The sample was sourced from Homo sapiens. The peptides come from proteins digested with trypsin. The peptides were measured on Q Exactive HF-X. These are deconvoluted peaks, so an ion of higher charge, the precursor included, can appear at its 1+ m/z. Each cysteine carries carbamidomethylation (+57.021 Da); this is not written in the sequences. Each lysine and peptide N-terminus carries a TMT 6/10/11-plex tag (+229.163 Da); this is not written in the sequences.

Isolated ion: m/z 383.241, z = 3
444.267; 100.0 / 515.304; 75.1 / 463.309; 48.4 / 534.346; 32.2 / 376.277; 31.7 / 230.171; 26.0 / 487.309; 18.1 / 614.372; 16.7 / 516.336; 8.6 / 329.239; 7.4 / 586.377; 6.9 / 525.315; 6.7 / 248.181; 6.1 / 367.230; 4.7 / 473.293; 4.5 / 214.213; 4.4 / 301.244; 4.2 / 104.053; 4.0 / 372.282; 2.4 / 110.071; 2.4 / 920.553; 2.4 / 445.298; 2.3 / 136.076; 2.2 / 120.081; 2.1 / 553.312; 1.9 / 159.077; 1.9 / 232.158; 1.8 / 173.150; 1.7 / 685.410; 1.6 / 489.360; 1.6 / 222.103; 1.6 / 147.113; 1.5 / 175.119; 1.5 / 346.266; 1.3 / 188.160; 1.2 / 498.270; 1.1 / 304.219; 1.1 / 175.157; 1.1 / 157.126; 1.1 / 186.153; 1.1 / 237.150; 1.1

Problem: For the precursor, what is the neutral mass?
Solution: (m/z − 1.00728) × 3 = 1146.701 Da.

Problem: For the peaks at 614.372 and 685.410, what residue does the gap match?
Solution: Subtraction gives 71.038, which matches the residue mass of alanine (A) (71.037).

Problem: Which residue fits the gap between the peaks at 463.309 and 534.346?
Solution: Gap of 71.037 observed, consistent with residue mass 71.037 for alanine (A).

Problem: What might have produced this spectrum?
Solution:
#1 VDAVASK	very high

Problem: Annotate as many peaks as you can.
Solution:
* 159.077 = int(AS)
* 230.171 = intact tag
* 232.158 = y2 2+
* 301.244 = a1
* 329.239 = b1
* 376.277 = y1
* 444.267 = b2
* 445.298 = y2-H2O
* 463.309 = y2
* 487.309 = a3
* 515.304 = b3
* 516.336 = y3-H2O
* 534.346 = y3
* 586.377 = a4
* 614.372 = b4
* 685.410 = b5

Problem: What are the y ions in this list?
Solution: y1, y2 and y3.

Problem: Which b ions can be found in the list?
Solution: b1, b2, b3, b4 and b5.